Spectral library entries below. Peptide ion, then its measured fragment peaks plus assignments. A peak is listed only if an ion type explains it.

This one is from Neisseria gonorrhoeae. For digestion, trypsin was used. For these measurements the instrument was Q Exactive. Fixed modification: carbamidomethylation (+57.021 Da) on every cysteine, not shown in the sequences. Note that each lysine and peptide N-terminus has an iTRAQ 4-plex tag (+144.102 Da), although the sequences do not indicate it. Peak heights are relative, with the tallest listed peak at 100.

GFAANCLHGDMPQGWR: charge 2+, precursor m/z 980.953
110.072/4 H immonium
174.137/5 a_1+
175.119/8 y_1+
202.132/13 b_1+
226.119/4 int. PQ
283.141/3 int. PQG
310.115/3 int. HGD
321.205/11 a_2+
349.200/21 b_2+
392.243/9 a_3+
418.219/6 y_3+
420.238/34 b_3+
463.279/2 a_4+
491.275/24 b_4+
577.324/2 a_5+
605.317/20 b_5+
626.302/8 y_5-NH3+
643.331/26 y_5+
737.354/10 a_6+
757.350/5 y_6-NH3+
765.348/20 b_6+
774.371/81 y_6+
850.435/4 a_7+
878.433/12 b_7+
889.402/5 y_7+
946.421/37 y_8+
971.955/3 prec-H2O++
972.442/2 prec-NH3++
987.499/3 a_8+
1015.494/5 b_8+
1066.450/4 y_9-NH3+
1083.479/41 y_9+
1187.544/23 b_10+
1196.559/15 y_10+
1318.598/3 b_11+
1356.593/9 y_11+
1453.612/3 y_12-NH3+
1470.627/24 y_12+
1541.661/8 y_13+
1612.724/7 y_14+
1759.792/4 y_15+
1960.899/100 prec+
Confidence: confident

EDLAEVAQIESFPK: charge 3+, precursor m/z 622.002
120.081/19 F immonium
145.109/42 intact tag
246.157/21 a_1+
291.215/100 y_1+
388.268/90 y_2+
389.178/18 b_2+
502.258/21 b_3+
535.338/26 y_3+
573.297/29 b_4+
702.342/86 b_5+
751.411/11 y_5+
801.412/39 b_6+
872.450/13 b_7+
1000.514/9 b_8+
Confidence: confident

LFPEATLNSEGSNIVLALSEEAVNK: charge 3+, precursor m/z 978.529
145.109/11 intact tag
185.164/4 int. IV-CO
200.139/3 int. LN-CO
202.082/3 int. NS
213.160/4 int. IV
217.082/6 int. SE
228.134/4 int. LN
258.193/8 b_1+
291.215/22 y_1+
346.124/4 int. SEE
388.231/8 y_2-NH3+
405.259/64 b_2+
417.161/4 int. SEEA
504.327/22 y_3+
575.363/24 y_4+
626.317/4 int. PEATLN
631.357/19 b_4+
702.397/28 b_5+
704.405/19 y_5+
785.432/20 b_6-H2O+
803.441/30 b_6+
833.447/20 y_6+
898.520/17 b_7-H2O+
902.473/3 y_7-H2O+
903.457/6 y_7-NH3+
916.531/20 b_7+
920.480/53 y_7+
1030.569/33 b_8+
1033.564/31 y_8+
1087.577/4 y_9-NH3+
1099.583/12 b_9-H2O+
1104.601/26 y_9+
1117.599/22 b_9+
1217.685/27 y_10+
1228.629/15 b_10-H2O+
1246.642/17 b_10+
1285.649/8 b_11-H2O+
1303.653/10 b_11+
1316.755/18 y_11+
1372.693/7 b_12-H2O+
1390.693/10 b_12+
1486.734/14 b_13-H2O+
1487.714/4 b_13-NH3+
1504.744/27 b_13+
1600.806/12 b_14-NH3+
1617.827/100 b_14+
1716.885/6 b_15+
Confidence: confident